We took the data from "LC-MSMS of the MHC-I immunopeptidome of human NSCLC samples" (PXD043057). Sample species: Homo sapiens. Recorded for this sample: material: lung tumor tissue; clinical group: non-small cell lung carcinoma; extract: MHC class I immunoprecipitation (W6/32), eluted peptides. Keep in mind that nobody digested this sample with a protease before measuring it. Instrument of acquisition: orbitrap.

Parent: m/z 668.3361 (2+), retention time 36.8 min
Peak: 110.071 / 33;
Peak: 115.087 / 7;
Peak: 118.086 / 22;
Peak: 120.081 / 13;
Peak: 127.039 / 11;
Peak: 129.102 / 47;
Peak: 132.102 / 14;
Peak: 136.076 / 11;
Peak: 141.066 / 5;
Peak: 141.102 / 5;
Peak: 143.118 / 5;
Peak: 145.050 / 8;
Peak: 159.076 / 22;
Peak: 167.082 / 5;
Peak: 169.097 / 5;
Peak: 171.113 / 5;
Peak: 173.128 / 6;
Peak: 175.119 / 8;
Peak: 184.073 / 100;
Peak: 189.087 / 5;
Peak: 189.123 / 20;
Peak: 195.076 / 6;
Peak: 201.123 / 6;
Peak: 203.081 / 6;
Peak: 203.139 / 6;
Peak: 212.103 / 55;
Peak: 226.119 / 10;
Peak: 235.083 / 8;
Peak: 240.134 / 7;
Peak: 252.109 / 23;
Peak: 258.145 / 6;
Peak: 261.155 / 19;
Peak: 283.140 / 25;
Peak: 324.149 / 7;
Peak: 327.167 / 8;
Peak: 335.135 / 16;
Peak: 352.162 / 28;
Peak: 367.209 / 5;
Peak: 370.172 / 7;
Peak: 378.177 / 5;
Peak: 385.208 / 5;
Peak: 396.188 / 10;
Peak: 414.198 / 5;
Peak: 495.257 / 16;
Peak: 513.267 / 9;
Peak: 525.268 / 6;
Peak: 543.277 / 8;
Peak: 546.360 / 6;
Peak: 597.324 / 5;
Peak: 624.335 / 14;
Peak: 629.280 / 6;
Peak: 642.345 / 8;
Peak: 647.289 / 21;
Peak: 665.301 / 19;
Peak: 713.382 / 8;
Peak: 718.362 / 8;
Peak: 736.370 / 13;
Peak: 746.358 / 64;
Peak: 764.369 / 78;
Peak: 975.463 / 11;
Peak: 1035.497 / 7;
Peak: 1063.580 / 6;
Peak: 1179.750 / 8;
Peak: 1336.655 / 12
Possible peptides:
  NHPQTSVPNASAL: almost certain, 99%
Modifications: none; Calculated mass: 1334.6579 Da; Error: -0.2 ppm; Explained intensity: 37%; Bonds covered: 6 of 12; Observed mass: 1334.658 Da; Order not fixed by the main ion series: N1-H2, P3-S6, P8-N9, A10-S11
Fragment annotation:
- 764.37: b7
- 746.36: b7-H2O
- 110.07: immonium H
- 283.14: internal-PNA
- 252.11: b2
- 647.29: b6-H2O
- 665.30: b6
- 132.10: y1
- 736.37: a7
- 975.46: b9
- 513.27: internal-PQTSV
- 235.08: b2-NH3
- 327.17: internal-PQT
- 370.17: internal-PNAS
- 324.15: b6-H2O^2
- 203.14: y2
- 414.20: internal-PQTS
- 385.21: internal-TSVP